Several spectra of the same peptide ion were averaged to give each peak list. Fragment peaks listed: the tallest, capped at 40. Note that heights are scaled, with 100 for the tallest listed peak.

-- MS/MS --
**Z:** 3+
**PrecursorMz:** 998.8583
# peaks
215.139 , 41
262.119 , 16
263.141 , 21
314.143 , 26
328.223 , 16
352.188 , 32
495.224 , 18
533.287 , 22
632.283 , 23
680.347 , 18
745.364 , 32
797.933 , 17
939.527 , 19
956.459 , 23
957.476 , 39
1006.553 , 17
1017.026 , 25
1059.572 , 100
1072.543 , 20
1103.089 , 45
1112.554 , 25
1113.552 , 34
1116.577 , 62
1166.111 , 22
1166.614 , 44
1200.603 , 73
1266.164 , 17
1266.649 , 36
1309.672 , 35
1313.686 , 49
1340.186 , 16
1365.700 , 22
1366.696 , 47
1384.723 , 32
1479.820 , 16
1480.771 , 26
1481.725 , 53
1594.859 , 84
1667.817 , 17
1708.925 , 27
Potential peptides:
- VVDN[Deamidated]TFLSPALQNPLALGADLVLHSC[Carbamidomethyl]TK (90%)
Theoretical neutral mass: 2993.5532 Da | Bond coverage: 10 of 27 | Source protein: Cystathionine gamma-synthase (metB, P00935) | Protein positions: 171-198 | Taxon: Escherichia coli | Stretches of unproven order: V1-L7, P9-N13, P14-L15, G18-A19, D20-V22, S25-K28
Matched peaks: y4 495.224, y5 632.283, y6 745.364, y9 1072.543, y11 1200.603, y12 1313.686, y13 1384.723, y15 1594.859, y15(2+) 797.933, y20(2+) 1059.572, y21(2+) 1103.089, b26-NH3(2+) 1365.700

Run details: Source species: Escherichia coli. Fragmentation type: HCD.